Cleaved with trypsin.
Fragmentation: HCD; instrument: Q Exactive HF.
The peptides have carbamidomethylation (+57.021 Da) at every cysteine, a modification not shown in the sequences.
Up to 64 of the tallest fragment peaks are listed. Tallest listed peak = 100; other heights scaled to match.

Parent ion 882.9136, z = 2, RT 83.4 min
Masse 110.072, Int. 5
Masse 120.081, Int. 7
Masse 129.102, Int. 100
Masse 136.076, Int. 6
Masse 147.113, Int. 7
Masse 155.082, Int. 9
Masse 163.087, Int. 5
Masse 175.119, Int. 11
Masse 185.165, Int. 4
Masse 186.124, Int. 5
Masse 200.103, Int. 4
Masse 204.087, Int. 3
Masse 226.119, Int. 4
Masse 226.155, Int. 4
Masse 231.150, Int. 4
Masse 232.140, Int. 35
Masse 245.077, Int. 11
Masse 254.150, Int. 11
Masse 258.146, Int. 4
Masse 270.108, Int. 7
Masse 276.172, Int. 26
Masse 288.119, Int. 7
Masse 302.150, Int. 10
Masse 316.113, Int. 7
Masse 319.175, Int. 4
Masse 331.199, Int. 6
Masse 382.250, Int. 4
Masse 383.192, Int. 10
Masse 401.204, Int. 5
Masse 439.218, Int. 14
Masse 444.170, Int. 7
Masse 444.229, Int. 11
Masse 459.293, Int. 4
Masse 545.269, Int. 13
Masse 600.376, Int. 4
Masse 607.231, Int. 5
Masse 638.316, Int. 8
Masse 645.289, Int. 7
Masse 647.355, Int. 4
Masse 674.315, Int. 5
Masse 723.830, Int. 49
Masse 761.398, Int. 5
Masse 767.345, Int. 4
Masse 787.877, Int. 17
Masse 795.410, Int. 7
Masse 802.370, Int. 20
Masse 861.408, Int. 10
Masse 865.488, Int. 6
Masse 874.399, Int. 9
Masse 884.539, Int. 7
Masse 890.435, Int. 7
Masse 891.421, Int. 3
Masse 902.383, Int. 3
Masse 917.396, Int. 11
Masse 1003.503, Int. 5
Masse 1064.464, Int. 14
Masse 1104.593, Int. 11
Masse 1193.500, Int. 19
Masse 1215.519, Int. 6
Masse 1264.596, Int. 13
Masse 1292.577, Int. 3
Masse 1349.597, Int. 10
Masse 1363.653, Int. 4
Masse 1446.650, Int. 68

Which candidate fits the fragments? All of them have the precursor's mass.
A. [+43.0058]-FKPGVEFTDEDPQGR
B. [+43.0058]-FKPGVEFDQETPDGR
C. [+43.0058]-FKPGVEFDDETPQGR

Answer: B, [+43.0058]-FKPGVEFDQETPDGR. How many b and y ions does each candidate match? 12 for A, 15 for B and 13 for C.

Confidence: 85%
Peak assignments: 1446.650 = y13, 723.830 = y13^2, 232.140 = y2, 802.370 = y7, 1193.500 = y10, 787.877 = y14^2, 1064.464 = y9, 545.269 = y5, 254.150 = int(PGV), 175.119 = y1, 917.396 = y8, 1349.597 = y12, 383.192 = int(PGVE), 302.150 = b2-17, 874.399 = precursor-17^2, 155.082 = int(PG), 645.289 = int(PGVEFD), 120.081 = imm. F, 270.108 = int(PDG), 163.087 = a1, 674.315 = y6, 767.345 = b13^2, 226.155 = int(KP), 319.175 = b2, 1292.577 = y11